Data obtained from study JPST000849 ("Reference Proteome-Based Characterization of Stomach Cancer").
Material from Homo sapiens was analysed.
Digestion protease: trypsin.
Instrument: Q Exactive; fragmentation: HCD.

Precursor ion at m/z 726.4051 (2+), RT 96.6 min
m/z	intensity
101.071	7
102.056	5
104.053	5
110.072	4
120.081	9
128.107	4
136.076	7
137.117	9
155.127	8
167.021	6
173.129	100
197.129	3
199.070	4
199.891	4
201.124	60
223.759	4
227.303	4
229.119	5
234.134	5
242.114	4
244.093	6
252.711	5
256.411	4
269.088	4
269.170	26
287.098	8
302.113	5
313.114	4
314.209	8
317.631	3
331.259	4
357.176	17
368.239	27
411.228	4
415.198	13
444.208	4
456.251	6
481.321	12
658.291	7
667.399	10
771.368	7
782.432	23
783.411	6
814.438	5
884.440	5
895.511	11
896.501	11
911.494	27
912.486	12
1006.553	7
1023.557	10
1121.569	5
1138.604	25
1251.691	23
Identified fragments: y1 +K(+8.01) (155.13); y2 +N (269.17); y3 +V (368.24); y4 +I (481.32); y5 +W (667.40); y6 +D (782.43); y7 +L (895.51); y8 +Q (1023.56); y9 +D (1138.60); y10 +L (1251.69); b2 +SI (201.12); b3 +L (314.21); y1-H2O (137.12); y8-NH3 (1006.55); y9-NH3 (1121.57); b4-H2O (411.23); a2 (173.13); internal LD (229.12); internal DQ (244.09); internal DW (302.11); internal LDQ (357.18); internal LDW (415.20); imm. Q (101.07)
Putative peptide: SILDQLDWIVNK(+8.01)
Confidence: confident, 99%
Mods: a heavy SILAC label on K12; Formula: C60[13C]6H106N14[15N]2O20; Monoisotopic mass: 1450.7911 Da; Intensity explained: 69%; Cleavages seen: 10 of 11; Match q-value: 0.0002; Protein match: Origin recognition complex subunit 2 (ORC2, Q13416); Position in protein: 368-379; Species: Homo sapiens; Precursor neutral mass: 1450.796 Da; Order not fixed by the main ion series: S1-I2